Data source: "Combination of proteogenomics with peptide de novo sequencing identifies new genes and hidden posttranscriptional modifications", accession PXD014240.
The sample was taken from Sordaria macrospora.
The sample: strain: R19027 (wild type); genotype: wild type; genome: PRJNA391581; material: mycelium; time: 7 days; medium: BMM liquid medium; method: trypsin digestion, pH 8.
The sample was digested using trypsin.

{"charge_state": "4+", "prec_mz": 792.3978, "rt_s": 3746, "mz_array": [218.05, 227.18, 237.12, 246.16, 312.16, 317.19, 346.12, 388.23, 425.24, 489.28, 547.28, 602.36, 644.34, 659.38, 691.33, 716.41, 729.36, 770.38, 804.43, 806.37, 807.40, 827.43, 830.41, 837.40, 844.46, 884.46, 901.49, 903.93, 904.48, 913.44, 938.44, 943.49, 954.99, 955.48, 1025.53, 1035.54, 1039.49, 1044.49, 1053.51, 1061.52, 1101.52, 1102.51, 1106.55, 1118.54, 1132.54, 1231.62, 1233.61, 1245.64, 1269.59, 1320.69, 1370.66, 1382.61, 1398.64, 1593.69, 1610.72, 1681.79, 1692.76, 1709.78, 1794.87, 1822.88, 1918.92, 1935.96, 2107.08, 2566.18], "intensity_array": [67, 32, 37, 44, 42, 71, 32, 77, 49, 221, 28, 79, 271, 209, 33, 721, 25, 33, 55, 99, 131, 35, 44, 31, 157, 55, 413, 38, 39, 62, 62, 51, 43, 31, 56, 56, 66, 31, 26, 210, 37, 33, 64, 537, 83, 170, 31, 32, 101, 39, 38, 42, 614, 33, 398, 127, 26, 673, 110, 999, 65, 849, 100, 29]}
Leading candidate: RQEEINFTNHEPDVLILGC[Carbamidomethyl]GQGGLTAAAR 99%
Mods: carbamidomethylation on C19
Formula: C134H216N42O45S
Theoretical neutral mass: 3165.5625 Da
Mass error: -0.1 ppm
Explained intensity: 80%
Cleavages seen: 19 of 28
Protein match: FAD/NAD(P)-binding domain-containing protein (SMACR_05687, A0A8S8ZW16)
Organism: Sordaria macrospora
Observed mass: 3165.562 Da
Residues the ladder does not order: R1-N6, F7-N9, P12-D13, A28-R29
Peak labels: 227.18 [int. LI] | 246.16 [y2] | 312.16 [int. PDV] | 317.19 [y3] | 346.12 [int. C[Carbamidomethyl]GQ] | 388.23 [y4] | 425.24 [int. PDVL] | 489.28 [y5] | 602.36 [y6] | 659.38 [y7] | 716.41 [y8] | 770.38 [b6] | 827.43 [y9-NH3] | 844.46 [y9] | 884.46 [y10-NH3] | 901.49 [y10] | 1044.49 [y11-NH3] | 1061.52 [y11] | 1118.54 [y12] | 1132.54 [b9] | 1231.62 [y13] | 1269.59 [b10] | 1398.64 [b11] | 1593.69 [b13-NH3] | 1610.72 [b13] | 1681.79 [a14] | 1692.76 [b14-NH3] | 1709.78 [b14] | 1794.87 [a15] | 1822.88 [b15] | 1918.92 [b16-NH3] | 1935.96 [b16]
Further peaks fit a co-eluting peptide: KDLYGNIVMSGGTTMYPGLSDR (3+), giving 547.28 [y5] | 644.34 [y6] | 804.43 [b7] | 807.40 [y7] | 938.44 [y8] | 1039.49 [y9]